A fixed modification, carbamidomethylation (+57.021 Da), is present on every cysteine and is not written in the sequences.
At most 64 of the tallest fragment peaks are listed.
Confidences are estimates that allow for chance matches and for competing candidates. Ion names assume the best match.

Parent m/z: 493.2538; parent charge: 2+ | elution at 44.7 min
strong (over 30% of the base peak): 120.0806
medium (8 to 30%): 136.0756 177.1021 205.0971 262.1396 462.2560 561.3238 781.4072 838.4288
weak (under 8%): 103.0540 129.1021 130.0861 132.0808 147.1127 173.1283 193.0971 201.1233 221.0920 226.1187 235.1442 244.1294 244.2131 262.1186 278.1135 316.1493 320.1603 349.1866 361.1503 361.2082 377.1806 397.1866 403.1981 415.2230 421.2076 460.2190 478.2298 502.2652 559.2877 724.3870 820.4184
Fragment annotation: immonium F at 120.0806 | y(8) at 838.4288 | y(4) at 462.2560 | b(2) at 205.0971 | y(7) at 781.4072 | y(2) at 262.1396 | a(2) at 177.1021 | y(5) at 561.3238 | immonium Y at 136.0756 | b(3) at 262.1186 | y(3) at 361.2082 | y(1) at 147.1127 | internal GGY at 278.1135 | internal VT at 201.1233 | y(1)-H2O at 129.1021 | internal GY-CO at 193.0971 | y(6) at 724.3870 | y(1)-NH3 at 130.0861 | internal GY at 221.0920 | internal GYVT at 421.2076 | internal GGYV at 377.1806 | y(2)-H2O at 244.1294 | internal GYV at 320.1603 | internal TVD at 316.1493 | y(8)-H2O at 820.4184 | internal VT-CO at 173.1283
Candidate: FGGYVTVDK
Match confidence: almost certain
Alternative assignments: nothing close
Modifications: none
Molecular formula: C46H68N10O14
Error: +1.4 ppm
Organism: Entamoeba histolytica
Measured neutral mass: 984.493 Da
Order not shown by the fragments: none

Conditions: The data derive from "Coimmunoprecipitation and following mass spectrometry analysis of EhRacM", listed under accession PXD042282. Sample: Entamoeba histolytica HM-1:IMSS. Sample details: strain: HM-1:IMSS; material: trophozoites; genotype: HA-EhRacM overexpression; treatment: DSP crosslinking; medium: BIS medium; extract: anti-HA co-immunoprecipitation eluate. Enzymatic digestion was performed using trypsin. Measurements were performed with Orbitrap Fusion Lumos as the instrument.